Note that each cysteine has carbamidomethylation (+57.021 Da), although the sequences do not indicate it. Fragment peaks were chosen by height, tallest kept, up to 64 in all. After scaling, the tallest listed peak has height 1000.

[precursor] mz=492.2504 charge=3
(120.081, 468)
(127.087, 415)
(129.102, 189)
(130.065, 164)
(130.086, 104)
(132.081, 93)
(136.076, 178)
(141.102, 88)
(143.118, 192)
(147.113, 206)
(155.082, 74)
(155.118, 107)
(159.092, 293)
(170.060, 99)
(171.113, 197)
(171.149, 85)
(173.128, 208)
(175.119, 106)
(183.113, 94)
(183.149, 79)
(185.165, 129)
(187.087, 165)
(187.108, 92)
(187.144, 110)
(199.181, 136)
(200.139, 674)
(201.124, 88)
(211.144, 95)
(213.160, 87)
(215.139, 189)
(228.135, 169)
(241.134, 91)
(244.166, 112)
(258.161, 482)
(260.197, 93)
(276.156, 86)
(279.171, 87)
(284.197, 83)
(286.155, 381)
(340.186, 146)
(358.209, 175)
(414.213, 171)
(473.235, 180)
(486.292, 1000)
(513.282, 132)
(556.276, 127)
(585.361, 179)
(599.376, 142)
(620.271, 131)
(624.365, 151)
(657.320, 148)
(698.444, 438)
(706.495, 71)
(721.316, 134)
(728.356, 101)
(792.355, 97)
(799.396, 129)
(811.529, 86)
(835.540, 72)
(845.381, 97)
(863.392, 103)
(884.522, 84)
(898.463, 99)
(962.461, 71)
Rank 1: NIWVVAATM(ox)N(deam)GGPK (prob. 99%)
Modifications: oxidation on M9 and deamidation on N10
Precursor mass error: +0.5 ppm
Bond coverage: 11 of 13
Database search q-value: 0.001
From protein: Pyridoxamine 5'-phosphate oxidase family protein (GQ588_10300, A0A857DJ64)
Precursor neutral mass: 1473.729 Da
Order taken from the database: N1-I2
Assigned peaks: y1 (147.113), y2 (244.166), y4 (358.209), y5 (473.235), y6 (620.271), y7 (721.316), y8 (792.355), y9 (863.392), y10 (962.461), b2 (228.135), b3 (414.213), b4 (513.282), y1-H2O (129.102), y1-NH3 (130.086), y6-CH4SO (556.276), y7-CH4SO (657.320), y8-CH4SO (728.356), y9-CH4SO (799.396), y9-H2O (845.381), y10-CH4SO (898.463), a2 (200.139), imm(W) (159.092)

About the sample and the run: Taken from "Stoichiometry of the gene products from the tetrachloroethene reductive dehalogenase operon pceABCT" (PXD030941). organism=Dehalobacter restrictus. Peptides were produced with trypsin as the protease. Spectra were recorded on Orbitrap Exploris 480 using HCD fragmentation.